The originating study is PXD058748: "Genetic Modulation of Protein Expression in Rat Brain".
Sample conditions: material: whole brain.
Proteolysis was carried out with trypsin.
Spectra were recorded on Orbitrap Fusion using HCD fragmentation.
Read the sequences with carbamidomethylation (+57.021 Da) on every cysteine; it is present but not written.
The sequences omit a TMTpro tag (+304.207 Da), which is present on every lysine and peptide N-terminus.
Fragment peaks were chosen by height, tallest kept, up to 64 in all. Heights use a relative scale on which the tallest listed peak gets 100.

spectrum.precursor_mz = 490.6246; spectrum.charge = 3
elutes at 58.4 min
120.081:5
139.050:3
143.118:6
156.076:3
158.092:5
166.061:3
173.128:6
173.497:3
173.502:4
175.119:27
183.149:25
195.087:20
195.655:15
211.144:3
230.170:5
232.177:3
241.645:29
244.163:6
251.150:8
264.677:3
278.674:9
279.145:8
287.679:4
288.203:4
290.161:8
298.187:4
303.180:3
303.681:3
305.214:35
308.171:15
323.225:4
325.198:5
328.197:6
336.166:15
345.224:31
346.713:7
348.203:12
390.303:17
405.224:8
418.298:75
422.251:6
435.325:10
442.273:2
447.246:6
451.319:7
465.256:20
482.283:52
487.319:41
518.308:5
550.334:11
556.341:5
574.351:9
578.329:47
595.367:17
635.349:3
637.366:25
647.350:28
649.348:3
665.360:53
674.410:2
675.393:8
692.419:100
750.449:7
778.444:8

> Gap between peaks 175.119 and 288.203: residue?
gap=113.084; residue=leucine or isoleucine (L/I); residue mass=113.084

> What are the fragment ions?
  175.119 y1
  288.203 y2
  345.224 y3
  482.283 y4
  241.645 y4 2+
  595.367 y5
  298.187 y5 2+
  692.419 y6
  346.713 y6 2+
  418.298 b1
  578.329 b2
  665.360 b3
  778.444 b4
  158.092 y1-NH3
  328.197 y3-NH3
  465.256 y4-NH3
  675.393 y6-NH3
  647.350 b3-H2O
  390.303 a1
  550.334 a2
  637.366 a3
  750.449 a4
  183.149 int. IP-CO
  195.087 int. HG
  211.144 int. IP
  251.150 int. IH
  308.171 int. IHG
  348.203 int. PIH
  405.224 int. PIHG
  518.308 int. PIHGI
  305.214 whole tag

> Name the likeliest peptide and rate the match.
LCSIPIHGIR
Match confidence: 0.99

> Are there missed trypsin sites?
No missed sites.

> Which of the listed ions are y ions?
y1, y2, y3, y4, y5 and y6.